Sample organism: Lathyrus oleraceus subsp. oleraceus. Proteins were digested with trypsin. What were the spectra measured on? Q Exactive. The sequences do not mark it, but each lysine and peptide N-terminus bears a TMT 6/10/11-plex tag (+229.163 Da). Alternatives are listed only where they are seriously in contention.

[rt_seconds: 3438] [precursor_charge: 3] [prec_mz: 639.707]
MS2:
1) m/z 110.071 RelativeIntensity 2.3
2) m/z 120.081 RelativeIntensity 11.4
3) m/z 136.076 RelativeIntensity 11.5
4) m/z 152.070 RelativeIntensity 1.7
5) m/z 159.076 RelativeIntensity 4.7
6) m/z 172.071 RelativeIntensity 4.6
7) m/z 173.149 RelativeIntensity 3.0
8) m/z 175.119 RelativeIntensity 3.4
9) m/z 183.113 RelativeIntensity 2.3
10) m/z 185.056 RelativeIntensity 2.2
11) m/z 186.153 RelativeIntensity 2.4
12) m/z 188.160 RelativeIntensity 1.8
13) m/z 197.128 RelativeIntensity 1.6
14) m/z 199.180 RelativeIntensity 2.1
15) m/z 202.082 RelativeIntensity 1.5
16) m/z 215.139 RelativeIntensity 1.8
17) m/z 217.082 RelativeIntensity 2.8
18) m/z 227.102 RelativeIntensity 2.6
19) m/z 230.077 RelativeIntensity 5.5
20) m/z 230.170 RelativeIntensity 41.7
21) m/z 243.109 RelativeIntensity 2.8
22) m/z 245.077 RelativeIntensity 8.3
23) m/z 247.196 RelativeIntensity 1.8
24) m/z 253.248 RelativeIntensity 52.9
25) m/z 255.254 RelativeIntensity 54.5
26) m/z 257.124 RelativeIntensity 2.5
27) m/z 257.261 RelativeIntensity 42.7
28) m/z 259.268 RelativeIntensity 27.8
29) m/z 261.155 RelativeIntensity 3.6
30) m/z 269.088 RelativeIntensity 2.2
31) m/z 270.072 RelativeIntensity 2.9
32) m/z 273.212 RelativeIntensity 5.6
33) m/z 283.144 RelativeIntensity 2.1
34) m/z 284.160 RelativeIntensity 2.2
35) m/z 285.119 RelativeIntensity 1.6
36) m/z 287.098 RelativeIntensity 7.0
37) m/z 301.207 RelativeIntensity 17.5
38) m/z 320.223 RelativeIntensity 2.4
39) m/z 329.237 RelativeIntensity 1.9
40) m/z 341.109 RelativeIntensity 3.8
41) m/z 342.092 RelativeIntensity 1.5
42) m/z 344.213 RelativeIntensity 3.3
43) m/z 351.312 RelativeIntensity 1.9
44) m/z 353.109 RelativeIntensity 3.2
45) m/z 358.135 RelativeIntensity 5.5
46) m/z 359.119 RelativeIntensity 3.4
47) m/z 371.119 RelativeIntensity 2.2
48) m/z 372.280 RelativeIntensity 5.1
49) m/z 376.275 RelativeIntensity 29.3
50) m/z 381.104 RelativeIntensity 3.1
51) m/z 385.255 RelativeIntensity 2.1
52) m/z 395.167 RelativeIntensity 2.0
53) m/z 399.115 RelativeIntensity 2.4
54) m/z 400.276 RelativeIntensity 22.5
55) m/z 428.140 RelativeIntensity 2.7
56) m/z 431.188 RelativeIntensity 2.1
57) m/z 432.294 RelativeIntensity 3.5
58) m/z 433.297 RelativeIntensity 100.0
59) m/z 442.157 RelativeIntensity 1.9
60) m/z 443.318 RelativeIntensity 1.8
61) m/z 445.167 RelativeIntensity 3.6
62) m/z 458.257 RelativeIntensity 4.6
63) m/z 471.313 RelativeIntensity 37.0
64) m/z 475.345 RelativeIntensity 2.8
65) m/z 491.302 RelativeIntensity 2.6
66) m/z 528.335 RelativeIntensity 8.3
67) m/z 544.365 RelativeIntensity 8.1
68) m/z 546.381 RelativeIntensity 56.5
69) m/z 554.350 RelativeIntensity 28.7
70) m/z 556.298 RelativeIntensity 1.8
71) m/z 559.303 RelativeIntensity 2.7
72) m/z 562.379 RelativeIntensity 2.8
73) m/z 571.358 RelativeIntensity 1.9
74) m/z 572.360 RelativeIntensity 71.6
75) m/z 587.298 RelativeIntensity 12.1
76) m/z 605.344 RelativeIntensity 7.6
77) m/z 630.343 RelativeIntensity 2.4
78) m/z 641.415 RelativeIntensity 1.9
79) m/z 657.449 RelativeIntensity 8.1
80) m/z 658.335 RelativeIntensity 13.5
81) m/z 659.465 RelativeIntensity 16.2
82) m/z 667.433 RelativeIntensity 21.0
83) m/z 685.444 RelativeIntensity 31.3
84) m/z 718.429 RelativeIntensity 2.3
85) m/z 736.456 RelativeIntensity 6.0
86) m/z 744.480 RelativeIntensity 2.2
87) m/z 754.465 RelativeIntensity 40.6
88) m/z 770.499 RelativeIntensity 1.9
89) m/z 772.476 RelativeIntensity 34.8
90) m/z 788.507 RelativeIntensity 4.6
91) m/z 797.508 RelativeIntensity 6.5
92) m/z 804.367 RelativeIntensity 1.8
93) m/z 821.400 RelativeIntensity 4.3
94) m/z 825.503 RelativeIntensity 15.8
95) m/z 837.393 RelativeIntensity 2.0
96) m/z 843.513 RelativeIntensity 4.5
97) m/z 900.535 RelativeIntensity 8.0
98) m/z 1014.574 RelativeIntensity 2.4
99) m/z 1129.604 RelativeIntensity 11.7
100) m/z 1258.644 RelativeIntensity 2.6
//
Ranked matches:
  AVATISAGNDELIGK (0.99)
Elemental formula: C78[13C]8H147N19[15N]2O27
Calculated monoisotopic mass: 1916.0984 Da
Share of listed intensity explained: 65%
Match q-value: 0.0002
Measured neutral mass: 1916.099 Da
Residues the ladder does not order: none
Peaks accounted for: y2 = 433.297 | b4 = 572.360 | y3 = 546.381 | cleaved tag = 230.170 | b6-H2O = 754.465 | b3 = 471.313 | b6 = 772.476 | b5 = 685.444 | y1 = 376.275 | b4-H2O = 554.350 | b2 = 400.276 | b5-H2O = 667.433 | b1 = 301.207 | y4 = 659.465 | b7-H2O = 825.503 | b10 = 1129.604 | int(DE) = 245.077 | a4 = 544.365 | a5 = 657.449 | b8 = 900.535 | int(GND) = 287.098 | a1 = 273.212 | int(AGND) = 358.135 | int(ND) = 230.077 | a2 = 372.280 | int(SA) = 159.076 | y5 = 788.507 | int(GN) = 172.071 | b7 = 843.513 | int(NDE-H2O) = 341.109 | int(NDE) = 359.119 | int(AGN) = 243.109 | int(DE-CO) = 217.082 | b11 = 1258.644 | b9 = 1014.574 | a6 = 744.480 | y5-H2O = 770.499 | a3 = 443.318 | int(TI) = 215.139 | int(TI-H2O) = 197.128 | int(ND-CO) = 202.082